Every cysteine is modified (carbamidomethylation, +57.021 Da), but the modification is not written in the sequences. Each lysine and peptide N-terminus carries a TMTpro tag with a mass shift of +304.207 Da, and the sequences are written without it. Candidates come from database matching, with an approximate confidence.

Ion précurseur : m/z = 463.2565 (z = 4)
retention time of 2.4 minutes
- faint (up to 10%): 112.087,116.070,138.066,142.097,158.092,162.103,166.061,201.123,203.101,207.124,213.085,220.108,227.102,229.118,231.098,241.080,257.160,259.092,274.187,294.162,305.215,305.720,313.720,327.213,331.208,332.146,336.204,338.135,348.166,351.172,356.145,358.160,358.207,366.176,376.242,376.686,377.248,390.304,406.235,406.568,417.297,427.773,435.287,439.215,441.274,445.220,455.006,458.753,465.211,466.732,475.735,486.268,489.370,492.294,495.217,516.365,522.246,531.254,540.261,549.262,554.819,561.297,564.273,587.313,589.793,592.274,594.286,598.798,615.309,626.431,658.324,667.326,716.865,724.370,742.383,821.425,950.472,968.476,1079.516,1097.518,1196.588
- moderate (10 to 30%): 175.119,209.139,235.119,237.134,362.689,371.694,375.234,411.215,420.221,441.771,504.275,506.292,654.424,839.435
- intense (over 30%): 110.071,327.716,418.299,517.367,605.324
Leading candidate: LVHVEEPHTETVR
Match probability: 0.99
Modified residues: only the fixed ones; Calculated monoisotopic mass: 1849.0019 Da; Share of listed intensity explained: 89%; Cleavages seen: 12 of 12; Organism: Homo sapiens
Labelled peaks: imm H = 110.071; imm R-NH3 = 112.087; y1-NH3+ = 158.092; y1+ = 175.119; TV internal = 201.123; TE-CO internal = 203.101; PH-CO internal = 207.124; VH-CO internal = 209.139; TE-H2O internal = 213.085; EP internal = 227.102; VE internal = 229.118; TE internal = 231.098; PH internal = 235.119; VH internal = 237.134; EE-H2O internal = 241.080; y2-NH3+ = 257.160; EE internal = 259.092; y2+ = 274.187; y5-H2O++ = 294.162; tag ion = 305.215; b3++ = 327.716; TET internal = 332.146; VHV internal = 336.204; EEP-H2O internal = 338.135; HVE-H2O internal = 348.166; EEP internal = 356.145; VEE internal = 358.160; y3-NH3+ = 358.207; y6-H2O++ = 362.689; HVE internal = 366.176; y6++ = 371.694; y3+ = 375.234; b4++ = 377.248; a1+ = 390.304; y7-H2O++ = 411.215; b1+ = 418.299; y7++ = 420.221; b5++ = 441.771; y11+++ = 445.220; parent-H2O++++ = 458.753; EPHT internal = 465.211; y8-H2O++ = 475.735; y4-H2O+ = 486.268; a2+ = 489.370; HVEE internal = 495.217; y4+ = 504.275; b6++ = 506.292; b2+ = 517.367; y9-H2O++ = 540.261; y9++ = 549.262; b7++ = 554.819; y5-H2O+ = 587.313; y10-H2O++ = 589.793; y10++ = 598.798; y5+ = 605.324; a3+ = 626.431; b3+ = 654.424; y11-H2O++ = 658.324; y11++ = 667.326; y12++ = 716.865; y6-H2O+ = 724.370; y6+ = 742.383; y7-H2O+ = 821.425; y7+ = 839.435; y8-H2O+ = 950.472; y8+ = 968.476; y9-H2O+ = 1079.516; y9+ = 1097.518; y10+ = 1196.588

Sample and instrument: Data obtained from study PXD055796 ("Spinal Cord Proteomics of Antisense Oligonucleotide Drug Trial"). The sample was obtained from Homo sapiens. Conditions of this sample: run type: fraction series; material: spinal cord tissue; extract: high-pH reversed-phase peptide fraction; fraction: 58. Protease used: trypsin. Run on Orbitrap Astral, fragmented with HCD.